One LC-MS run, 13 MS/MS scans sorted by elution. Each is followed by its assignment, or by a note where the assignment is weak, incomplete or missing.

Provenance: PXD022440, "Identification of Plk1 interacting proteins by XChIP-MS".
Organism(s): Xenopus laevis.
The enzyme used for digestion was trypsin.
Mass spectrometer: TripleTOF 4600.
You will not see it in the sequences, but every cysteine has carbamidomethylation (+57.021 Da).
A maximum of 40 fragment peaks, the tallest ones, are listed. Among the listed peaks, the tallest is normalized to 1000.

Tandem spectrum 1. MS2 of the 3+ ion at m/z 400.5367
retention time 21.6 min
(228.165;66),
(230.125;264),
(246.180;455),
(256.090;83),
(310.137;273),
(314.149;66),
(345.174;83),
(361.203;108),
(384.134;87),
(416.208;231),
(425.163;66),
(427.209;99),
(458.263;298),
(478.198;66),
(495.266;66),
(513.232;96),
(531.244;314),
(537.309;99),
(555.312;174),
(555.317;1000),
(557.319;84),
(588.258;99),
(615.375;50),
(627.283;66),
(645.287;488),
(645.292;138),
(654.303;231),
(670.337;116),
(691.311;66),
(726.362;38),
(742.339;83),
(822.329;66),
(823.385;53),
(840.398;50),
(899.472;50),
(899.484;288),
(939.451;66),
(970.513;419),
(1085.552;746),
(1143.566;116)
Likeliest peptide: GGDATKDPPDVK
Assignment confidence: 99%
PTMs: none
Neutral mass: 1198.588 Da
Order not fixed by the main ion series: T5-K6, V11-K12
Peak assignments: 246.180 [y2], 310.137 [internal DPP], 345.174 [internal TKD], 361.203 [y3], 425.163 [internal DPPD], 458.263 [y4], 513.232 [b6-NH3], 537.309 [y5-H2O], 555.312 [y5], 627.283 [b7-H2O], 645.287 [b7], 670.337 [y6], 742.339 [b8], 899.484 [y8], 970.513 [y9], 1085.552 [y10]

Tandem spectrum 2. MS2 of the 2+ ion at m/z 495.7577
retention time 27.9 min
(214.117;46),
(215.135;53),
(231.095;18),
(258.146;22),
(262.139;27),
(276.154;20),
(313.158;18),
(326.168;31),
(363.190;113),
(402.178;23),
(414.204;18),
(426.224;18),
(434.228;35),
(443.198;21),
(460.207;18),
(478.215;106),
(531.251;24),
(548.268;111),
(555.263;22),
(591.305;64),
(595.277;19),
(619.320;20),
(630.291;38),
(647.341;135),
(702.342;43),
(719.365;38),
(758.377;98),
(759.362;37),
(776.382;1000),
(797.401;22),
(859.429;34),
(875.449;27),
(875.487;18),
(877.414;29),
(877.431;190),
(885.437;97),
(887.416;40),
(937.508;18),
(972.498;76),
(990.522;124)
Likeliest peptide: LTEVNATDK
Assignment confidence: 99%
PTMs: none
Protein: Large ribosomal subunit protein bL12m (mrpl12.L, Q5U556)
Residues: 126-134
Neutral mass: 989.501 Da
Order not fixed by the main ion series: D8-K9
Peak assignments: 215.135 [b2], 262.139 [y2], 326.168 [b3-H2O], 363.190 [y3], 414.204 [internal EVNA], 434.228 [y4], 531.251 [y5-NH3], 548.268 [y5], 647.341 [y6], 758.377 [y7-H2O], 759.362 [y7-NH3], 776.382 [y7], 859.429 [y8-H2O], 877.431 [y8], 990.522 [precursor]

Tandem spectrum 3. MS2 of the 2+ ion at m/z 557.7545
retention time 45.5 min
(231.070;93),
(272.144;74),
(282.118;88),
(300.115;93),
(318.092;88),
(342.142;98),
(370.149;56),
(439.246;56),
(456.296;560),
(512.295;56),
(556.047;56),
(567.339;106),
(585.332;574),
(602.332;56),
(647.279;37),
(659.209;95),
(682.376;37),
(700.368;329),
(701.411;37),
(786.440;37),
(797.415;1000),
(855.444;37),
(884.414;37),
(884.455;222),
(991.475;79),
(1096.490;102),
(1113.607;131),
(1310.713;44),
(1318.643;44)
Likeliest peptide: DDSPDEPIAR
Assignment confidence: 99%
PTMs: none
Protein: AAA+ ATPase domain-containing protein (XELAEV_18031826mg, A0A974HG12)
Residues: 790-799
Neutral mass: 1113.494 Da
Order not fixed by the main ion series: P7-R10
Peak assignments: 318.092 [b3], 456.296 [y4], 585.332 [y5], 659.209 [b6], 700.368 [y6], 797.415 [y7], 884.455 [y8]

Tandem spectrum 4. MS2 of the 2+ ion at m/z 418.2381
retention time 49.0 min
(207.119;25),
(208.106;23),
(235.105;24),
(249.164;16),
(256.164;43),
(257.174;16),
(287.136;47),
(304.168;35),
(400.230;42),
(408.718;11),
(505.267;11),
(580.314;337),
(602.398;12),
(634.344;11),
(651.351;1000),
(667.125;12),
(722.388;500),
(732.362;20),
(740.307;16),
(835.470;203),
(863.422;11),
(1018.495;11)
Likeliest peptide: LAAYIER
Assignment confidence: 99%
PTMs: none
Neutral mass: 834.462 Da
Order not fixed by the main ion series: Y4-I5, E6-R7
Peak assignments: 256.164 [b3], 287.136 [y2-NH3], 304.168 [y2], 580.314 [y4], 651.351 [y5], 722.388 [y6], 835.470 [precursor]

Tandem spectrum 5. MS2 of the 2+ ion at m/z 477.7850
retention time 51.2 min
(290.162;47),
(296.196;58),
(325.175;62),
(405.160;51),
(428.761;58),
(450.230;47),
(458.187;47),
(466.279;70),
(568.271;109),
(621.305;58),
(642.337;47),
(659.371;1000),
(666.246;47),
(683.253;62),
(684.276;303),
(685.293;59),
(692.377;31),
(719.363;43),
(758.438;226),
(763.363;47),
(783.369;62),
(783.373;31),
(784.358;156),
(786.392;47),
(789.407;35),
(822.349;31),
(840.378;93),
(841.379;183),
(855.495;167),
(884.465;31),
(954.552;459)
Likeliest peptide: VPVPLNSTK
Assignment confidence: 90%
PTMs: none
Protein: Zinc fingers and homeoboxes protein 2 (zhx2.S, A0A1L8FTV3)
Residues: 240-248
Neutral mass: 953.555 Da
Order not fixed by the main ion series: P4-K9
Peak assignments: 296.196 [b3], 642.337 [y6-NH3], 659.371 [y6], 758.438 [y7], 855.495 [y8]

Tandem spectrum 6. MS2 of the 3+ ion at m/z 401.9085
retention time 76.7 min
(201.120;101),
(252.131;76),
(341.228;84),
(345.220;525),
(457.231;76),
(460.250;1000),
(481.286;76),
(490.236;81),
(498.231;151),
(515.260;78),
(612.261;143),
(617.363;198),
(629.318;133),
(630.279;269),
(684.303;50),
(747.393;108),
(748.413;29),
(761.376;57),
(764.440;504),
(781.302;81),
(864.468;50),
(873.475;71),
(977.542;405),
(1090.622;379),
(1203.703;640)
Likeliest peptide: unassigned
Neutral mass: 1202.704 Da

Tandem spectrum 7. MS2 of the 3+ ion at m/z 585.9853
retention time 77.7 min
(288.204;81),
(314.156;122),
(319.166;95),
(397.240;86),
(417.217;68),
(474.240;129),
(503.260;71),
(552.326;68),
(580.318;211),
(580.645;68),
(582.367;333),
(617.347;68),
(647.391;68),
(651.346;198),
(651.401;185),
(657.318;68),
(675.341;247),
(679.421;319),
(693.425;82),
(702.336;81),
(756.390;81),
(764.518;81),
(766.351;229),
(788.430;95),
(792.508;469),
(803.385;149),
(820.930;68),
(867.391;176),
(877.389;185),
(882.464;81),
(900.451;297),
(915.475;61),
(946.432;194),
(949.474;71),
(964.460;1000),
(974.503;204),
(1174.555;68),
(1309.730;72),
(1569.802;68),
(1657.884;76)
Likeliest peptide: VSGKPIPLPTDSM(+15.99)ELR
Assignment confidence: 90%
PTMs: oxidation on M13
Protein: SURF1-like protein (XELAEV_18038369mg, A0A974C6S3)
Residues: 115-130
Neutral mass: 1754.934 Da
Order not fixed by the main ion series: V1-S2, G3-I6, D11-E14, L15-R16
Peak assignments: 288.204 [y2], 580.318 [precursor-NH3(3+)], 582.367 [b6], 679.421 [b7], 766.351 [y6], 792.508 [b8], 867.391 [y7], 900.451 [y8-CH4SO], 946.432 [y8-H2O], 964.460 [y8], 1174.555 [y10], 1569.802 [y14]

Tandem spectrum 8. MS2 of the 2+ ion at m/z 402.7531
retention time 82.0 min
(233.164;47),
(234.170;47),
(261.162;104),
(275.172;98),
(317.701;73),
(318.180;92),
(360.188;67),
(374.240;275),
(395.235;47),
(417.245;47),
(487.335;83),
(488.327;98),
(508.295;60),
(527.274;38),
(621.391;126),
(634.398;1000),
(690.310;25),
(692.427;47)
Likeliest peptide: GIFIVGAK
Assignment confidence: 75%
Other possibilities: other (25%)
Neutral mass: 803.492 Da
Peak assignments: 233.164 [internal IF-CO], 261.162 [internal IF], 275.172 [y3], 317.701 [y6(2+)], 318.180 [b3], 374.240 [y4], 634.398 [y6]

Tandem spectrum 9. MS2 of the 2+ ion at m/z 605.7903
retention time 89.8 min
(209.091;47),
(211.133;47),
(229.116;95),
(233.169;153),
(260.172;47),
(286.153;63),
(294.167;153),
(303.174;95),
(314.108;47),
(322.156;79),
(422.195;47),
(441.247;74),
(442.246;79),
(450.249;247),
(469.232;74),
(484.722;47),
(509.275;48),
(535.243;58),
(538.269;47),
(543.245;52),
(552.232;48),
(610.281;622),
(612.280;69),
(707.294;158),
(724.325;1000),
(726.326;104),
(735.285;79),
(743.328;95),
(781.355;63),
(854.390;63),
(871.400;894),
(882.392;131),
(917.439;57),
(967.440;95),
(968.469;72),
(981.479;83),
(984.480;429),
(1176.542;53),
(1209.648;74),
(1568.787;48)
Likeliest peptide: EPLFNCFQR
Assignment confidence: 99%
PTMs: only the fixed ones
Neutral mass: 1209.566 Da
Order not fixed by the main ion series: E1-P2, F7-R9
Peak assignments: 209.091 [b2-H2O], 286.153 [y2-NH3], 450.249 [y3], 610.281 [y4], 707.294 [y5-NH3], 724.325 [y5], 743.328 [b6-H2O], 871.400 [y6], 984.480 [y7]

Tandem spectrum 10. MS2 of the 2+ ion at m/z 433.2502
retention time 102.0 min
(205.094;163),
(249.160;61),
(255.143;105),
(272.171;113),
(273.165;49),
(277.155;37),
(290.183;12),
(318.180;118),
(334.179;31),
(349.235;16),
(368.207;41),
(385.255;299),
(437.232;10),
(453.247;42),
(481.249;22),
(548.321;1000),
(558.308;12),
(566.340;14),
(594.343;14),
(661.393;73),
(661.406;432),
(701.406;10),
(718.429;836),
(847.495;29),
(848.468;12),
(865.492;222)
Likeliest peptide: FGLYLPR
Assignment confidence: 99%
PTMs: none
Neutral mass: 864.486 Da
Order not fixed by the main ion series: P6-R7
Peak assignments: 205.094 [b2], 249.160 [internal LY-CO], 255.143 [y2-NH3], 272.171 [y2], 277.155 [internal LY], 290.183 [a3], 318.180 [b3], 334.179 [internal GLY], 385.255 [y3], 453.247 [a4], 481.249 [b4], 548.321 [y4], 661.406 [y5], 701.406 [y6-NH3], 718.429 [y6], 865.492 [precursor]

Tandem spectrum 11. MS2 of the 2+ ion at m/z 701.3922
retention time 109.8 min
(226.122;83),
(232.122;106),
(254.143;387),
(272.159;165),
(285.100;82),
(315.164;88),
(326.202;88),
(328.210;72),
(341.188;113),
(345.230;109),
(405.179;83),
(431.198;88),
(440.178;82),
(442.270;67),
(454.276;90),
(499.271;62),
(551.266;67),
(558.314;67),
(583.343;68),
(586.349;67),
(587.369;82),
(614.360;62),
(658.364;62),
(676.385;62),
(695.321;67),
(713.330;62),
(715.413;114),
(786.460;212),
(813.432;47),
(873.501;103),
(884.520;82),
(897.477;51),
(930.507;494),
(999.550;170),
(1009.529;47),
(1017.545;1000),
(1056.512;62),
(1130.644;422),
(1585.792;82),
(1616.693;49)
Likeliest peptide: ASILSGSAEQLLGR
Assignment confidence: 90%
PTMs: none
Neutral mass: 1400.770 Da
Order not fixed by the main ion series: A1-I3, E9-L11, L12-R14
Peak assignments: 272.159 [b3], 345.230 [y3], 454.276 [b5-H2O], 715.413 [y6], 786.460 [y7], 873.501 [y8], 930.507 [y9], 999.550 [y10-H2O], 1017.545 [y10], 1130.644 [y11]

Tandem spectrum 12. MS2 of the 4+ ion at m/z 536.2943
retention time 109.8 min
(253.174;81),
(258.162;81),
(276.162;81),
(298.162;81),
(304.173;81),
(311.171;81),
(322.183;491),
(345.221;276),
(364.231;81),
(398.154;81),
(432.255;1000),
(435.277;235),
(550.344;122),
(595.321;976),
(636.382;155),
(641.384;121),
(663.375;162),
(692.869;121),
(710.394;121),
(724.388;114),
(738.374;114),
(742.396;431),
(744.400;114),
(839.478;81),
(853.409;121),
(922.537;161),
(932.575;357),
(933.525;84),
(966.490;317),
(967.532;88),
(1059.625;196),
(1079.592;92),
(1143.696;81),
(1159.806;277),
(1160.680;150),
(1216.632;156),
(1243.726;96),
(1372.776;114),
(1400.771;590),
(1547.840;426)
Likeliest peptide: IAHLLDLRPNQEFYSLGR
Assignment confidence: 90%
PTMs: none
Protein: Carboxymuconolactone decarboxylase-like domain-containing protein (XB22169562.L, A0A974I3V2)
Residues: 214-231
Neutral mass: 2141.148 Da
Order not fixed by the main ion series: I1-H3, L5-D6, L7-R8, P9-E12, L16-R18
Peak assignments: 298.162 [y5(2+)], 304.173 [b3-H2O], 322.183 [b3], 345.221 [y3], 432.255 [y4], 435.277 [b4], 595.321 [y5], 663.375 [b6], 724.388 [y6-H2O], 742.396 [y6], 853.409 [y7-H2O], 932.575 [b8], 1372.776 [a12], 1400.771 [b12], 1547.840 [b13]

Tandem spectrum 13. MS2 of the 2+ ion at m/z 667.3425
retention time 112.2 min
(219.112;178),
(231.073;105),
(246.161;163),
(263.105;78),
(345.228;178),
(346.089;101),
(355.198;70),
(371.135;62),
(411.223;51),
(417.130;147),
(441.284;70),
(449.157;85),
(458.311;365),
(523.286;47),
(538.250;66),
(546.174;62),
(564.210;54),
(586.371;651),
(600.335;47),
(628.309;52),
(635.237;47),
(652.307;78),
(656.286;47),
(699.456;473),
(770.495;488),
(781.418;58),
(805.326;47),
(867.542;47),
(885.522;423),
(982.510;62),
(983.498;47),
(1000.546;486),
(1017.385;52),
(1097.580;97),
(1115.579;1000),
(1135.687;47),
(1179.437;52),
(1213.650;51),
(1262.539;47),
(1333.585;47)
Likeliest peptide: AFDDDAIQLVAR
Assignment confidence: 99%
PTMs: none
Neutral mass: 1332.670 Da
Order not fixed by the main ion series: A1-F2, A11-R12
Peak assignments: 219.112 [b2], 246.161 [y2], 263.105 [internal FD], 345.228 [y3], 346.089 [internal DDD], 417.130 [internal DDDA], 441.284 [y4-NH3], 458.311 [y4], 586.371 [y5], 635.237 [b6], 699.456 [y6], 770.495 [y7], 885.522 [y8], 1000.546 [y9], 1097.580 [y10-H2O], 1115.579 [y10]